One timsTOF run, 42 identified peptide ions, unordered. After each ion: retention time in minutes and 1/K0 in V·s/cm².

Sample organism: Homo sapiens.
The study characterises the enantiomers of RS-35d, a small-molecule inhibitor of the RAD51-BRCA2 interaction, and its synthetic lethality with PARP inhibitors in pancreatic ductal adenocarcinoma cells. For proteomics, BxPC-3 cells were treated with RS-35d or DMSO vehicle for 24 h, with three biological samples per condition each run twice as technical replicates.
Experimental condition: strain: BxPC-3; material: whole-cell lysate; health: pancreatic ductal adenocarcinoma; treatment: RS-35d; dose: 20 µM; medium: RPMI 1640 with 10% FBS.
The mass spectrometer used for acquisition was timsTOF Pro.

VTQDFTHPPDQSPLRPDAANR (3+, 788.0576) RT 25.6 min; 1/K0 = 0.934
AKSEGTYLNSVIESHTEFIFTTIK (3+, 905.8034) RT 47.3 min; 1/K0 = 1.059
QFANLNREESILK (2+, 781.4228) RT 29.6 min; 1/K0 = 1.095
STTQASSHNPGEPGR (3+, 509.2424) RT 7.7 min; 1/K0 = 0.801
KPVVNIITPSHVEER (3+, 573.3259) RT 23.8 min; 1/K0 = 0.897
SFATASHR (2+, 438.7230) RT 10.3 min; 1/K0 = 0.796
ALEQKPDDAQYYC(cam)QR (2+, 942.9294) RT 19.9 min; 1/K0 = 1.115
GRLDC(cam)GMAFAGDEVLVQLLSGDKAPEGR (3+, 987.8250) RT 52.7 min; 1/K0 = 1.176
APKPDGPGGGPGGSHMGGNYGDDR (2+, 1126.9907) RT 16.0 min; 1/K0 = 1.172
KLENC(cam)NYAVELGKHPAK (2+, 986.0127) RT 18.2 min; 1/K0 = 1.146
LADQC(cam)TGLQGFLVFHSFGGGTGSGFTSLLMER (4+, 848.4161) RT 57.6 min; 1/K0 = 1.100
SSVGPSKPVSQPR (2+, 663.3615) RT 13.1 min; 1/K0 = 0.969
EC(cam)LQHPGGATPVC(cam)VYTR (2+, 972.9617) RT 24.9 min; 1/K0 = 1.133
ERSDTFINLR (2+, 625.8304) RT 26.6 min; 1/K0 = 0.934
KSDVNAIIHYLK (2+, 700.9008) RT 30.1 min; 1/K0 = 1.036
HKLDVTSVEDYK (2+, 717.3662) RT 22.5 min; 1/K0 = 0.974
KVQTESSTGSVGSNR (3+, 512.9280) RT 7.8 min; 1/K0 = 0.825
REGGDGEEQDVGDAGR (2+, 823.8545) RT 13.0 min; 1/K0 = 1.000
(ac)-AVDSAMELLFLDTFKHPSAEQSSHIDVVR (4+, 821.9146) RT 55.0 min; 1/K0 = 1.059
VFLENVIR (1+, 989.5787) RT 36.7 min; 1/K0 = 1.175
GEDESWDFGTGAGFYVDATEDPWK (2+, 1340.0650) RT 58.6 min; 1/K0 = 1.305
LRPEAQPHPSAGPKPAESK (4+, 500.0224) RT 13.0 min; 1/K0 = 0.865
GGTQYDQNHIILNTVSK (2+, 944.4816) RT 26.9 min; 1/K0 = 1.149
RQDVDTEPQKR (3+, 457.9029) RT 9.9 min; 1/K0 = 0.781
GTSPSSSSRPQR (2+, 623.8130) RT 7.3 min; 1/K0 = 0.919
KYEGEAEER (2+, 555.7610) RT 10.3 min; 1/K0 = 0.882
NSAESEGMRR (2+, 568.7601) RT 10.1 min; 1/K0 = 0.880
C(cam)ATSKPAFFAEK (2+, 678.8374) RT 21.2 min; 1/K0 = 1.002
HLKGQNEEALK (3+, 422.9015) RT 10.5 min; 1/K0 = 0.802
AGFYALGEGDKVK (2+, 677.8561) RT 25.9 min; 1/K0 = 1.016
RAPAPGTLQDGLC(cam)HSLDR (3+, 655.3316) RT 25.7 min; 1/K0 = 0.963
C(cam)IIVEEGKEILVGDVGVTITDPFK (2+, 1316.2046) RT 51.6 min; 1/K0 = 1.396
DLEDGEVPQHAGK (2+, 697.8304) RT 18.6 min; 1/K0 = 0.981
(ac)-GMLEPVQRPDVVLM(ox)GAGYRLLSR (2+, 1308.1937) RT 52.5 min; 1/K0 = 1.397
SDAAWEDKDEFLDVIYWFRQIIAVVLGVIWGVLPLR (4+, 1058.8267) RT 58.9 min; 1/K0 = 1.236
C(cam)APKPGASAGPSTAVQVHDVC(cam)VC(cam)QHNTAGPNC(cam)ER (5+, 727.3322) RT 21.9 min; 1/K0 = 0.954
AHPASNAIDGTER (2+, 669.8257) RT 12.8 min; 1/K0 = 0.932
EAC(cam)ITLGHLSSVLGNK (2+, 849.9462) RT 37.6 min; 1/K0 = 1.110
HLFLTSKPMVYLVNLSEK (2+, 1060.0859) RT 42.9 min; 1/K0 = 1.250
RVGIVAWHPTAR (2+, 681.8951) RT 22.2 min; 1/K0 = 0.969
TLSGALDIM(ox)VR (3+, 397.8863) RT 32.4 min; 1/K0 = 0.717
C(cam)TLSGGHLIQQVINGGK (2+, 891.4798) RT 35.4 min; 1/K0 = 1.199